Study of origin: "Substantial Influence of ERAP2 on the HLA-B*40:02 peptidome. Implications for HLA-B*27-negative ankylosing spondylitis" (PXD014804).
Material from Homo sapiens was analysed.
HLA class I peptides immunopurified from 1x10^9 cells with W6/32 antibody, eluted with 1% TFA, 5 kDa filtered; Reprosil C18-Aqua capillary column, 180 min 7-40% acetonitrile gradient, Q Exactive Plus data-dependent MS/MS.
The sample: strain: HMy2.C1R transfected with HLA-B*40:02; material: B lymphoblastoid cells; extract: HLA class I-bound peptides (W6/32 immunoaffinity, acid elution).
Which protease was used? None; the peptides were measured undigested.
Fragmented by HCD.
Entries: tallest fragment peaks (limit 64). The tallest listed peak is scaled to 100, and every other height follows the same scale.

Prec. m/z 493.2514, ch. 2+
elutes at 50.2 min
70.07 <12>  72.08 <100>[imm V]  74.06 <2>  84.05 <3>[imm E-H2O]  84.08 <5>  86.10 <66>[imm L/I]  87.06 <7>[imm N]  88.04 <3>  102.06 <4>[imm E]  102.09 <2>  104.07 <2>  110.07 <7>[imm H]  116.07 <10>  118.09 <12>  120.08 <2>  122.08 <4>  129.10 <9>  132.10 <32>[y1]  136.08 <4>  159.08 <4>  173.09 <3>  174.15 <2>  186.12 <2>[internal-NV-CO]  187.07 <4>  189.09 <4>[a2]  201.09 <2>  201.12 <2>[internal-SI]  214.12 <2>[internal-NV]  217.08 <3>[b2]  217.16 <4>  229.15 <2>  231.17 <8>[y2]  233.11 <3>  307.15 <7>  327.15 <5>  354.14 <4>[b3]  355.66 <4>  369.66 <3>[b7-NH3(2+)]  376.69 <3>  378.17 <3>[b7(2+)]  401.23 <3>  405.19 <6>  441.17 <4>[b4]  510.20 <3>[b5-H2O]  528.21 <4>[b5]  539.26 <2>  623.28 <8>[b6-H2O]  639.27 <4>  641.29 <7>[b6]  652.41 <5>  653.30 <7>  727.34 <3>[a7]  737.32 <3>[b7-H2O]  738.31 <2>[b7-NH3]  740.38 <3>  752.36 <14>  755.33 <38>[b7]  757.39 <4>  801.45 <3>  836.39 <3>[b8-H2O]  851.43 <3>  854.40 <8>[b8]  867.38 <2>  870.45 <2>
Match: SEHSSINVL - secure, 99%
PTMs: none | Elemental formula: C41H68N12O16 | Precursor error: +0.6 ppm | Bond coverage: 7 of 8 | Taxon: Homo sapiens | Neutral mass: 984.488 Da